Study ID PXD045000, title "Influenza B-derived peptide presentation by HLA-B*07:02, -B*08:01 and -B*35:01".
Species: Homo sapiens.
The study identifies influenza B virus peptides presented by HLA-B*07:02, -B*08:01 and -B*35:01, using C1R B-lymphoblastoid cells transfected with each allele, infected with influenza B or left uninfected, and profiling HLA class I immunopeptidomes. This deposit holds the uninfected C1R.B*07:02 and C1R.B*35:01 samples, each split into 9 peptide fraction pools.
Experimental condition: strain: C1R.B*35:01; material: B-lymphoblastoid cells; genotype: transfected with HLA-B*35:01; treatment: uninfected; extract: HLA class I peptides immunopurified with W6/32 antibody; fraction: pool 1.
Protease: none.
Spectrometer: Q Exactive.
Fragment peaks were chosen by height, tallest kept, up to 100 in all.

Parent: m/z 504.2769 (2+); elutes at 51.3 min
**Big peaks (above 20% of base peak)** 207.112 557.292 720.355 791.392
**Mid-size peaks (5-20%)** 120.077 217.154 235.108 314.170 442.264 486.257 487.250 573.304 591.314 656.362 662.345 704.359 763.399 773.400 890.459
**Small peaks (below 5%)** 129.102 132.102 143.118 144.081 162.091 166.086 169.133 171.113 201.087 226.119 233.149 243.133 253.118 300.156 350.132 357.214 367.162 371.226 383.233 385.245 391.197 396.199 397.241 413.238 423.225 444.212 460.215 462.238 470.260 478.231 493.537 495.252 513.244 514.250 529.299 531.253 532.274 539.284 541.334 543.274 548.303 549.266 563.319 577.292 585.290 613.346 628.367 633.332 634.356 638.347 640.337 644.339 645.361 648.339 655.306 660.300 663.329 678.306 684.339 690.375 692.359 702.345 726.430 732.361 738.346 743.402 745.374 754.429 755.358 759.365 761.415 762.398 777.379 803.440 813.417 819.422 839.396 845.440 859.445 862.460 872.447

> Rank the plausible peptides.
SFDKLEAVV
Conf.: 99%

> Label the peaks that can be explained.
internal AV-CO at 143.118, internal AV at 171.113, internal EA at 201.087, a2+ at 207.112, y2+ at 217.154, b2+ at 235.108, internal LE at 243.133, internal EAV at 300.156, internal LEA at 314.170, b3+ at 350.132, internal DKL at 357.214, internal KLE at 371.226, internal FDK at 391.197, b7++ at 396.199, internal LEAV at 413.238, internal KLEA at 442.264, b4-H2O+ at 460.215, b4+ at 478.231, internal DKLE at 486.257, a5+ at 563.319, b5-H2O+ at 573.304, b5+ at 591.314, a6+ at 692.359, b6-H2O+ at 702.345, b6+ at 720.355, a7+ at 763.399, b7+ at 791.392, a8+ at 862.460, b8-H2O+ at 872.447, b8+ at 890.459